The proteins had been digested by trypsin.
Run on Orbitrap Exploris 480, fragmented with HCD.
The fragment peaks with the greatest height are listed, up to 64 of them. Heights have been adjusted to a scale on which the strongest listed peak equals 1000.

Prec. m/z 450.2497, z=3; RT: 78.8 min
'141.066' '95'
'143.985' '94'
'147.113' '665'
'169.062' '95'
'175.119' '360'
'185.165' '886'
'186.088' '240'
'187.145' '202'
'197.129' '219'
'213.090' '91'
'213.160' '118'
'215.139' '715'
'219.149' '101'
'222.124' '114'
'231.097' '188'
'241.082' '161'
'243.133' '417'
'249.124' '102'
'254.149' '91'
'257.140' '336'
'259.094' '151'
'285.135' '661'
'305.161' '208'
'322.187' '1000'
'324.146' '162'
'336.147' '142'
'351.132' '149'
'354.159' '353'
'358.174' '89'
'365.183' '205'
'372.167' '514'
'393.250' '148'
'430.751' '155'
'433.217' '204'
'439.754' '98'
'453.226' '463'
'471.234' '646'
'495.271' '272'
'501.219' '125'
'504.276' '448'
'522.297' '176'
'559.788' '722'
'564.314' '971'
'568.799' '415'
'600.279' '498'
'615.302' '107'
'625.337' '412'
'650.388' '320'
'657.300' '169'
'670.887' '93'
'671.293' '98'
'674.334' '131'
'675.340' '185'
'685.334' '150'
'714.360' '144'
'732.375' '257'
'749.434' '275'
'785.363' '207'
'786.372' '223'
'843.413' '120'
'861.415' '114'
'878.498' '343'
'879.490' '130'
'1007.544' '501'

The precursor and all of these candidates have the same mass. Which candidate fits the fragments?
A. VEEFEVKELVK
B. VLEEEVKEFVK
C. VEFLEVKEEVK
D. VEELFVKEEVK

VLEEEVKEFVK, labeled B.

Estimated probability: 0.99
Assigned peaks:
mz,ion
147.113,y1
393.250,y3
197.129,y3(2+)
522.297,y4
650.388,y5
878.498,y7
439.754,y7(2+)
1007.544,y8
504.276,y8(2+)
568.799,y9(2+)
625.337,y10(2+)
213.160,b2
600.279,b5
430.751,y7-18(2+)
495.271,y8-18(2+)
559.788,y9-18(2+)
185.165,a2
501.219,int(LEEE)
Probably mixed in: HFSVEGQLEFR/3 at m/z 450.23, with y1 175.119, b2 285.135, y2 322.187, b3 372.167, b4 471.234, y4 564.314, b6 657.300, b7 785.363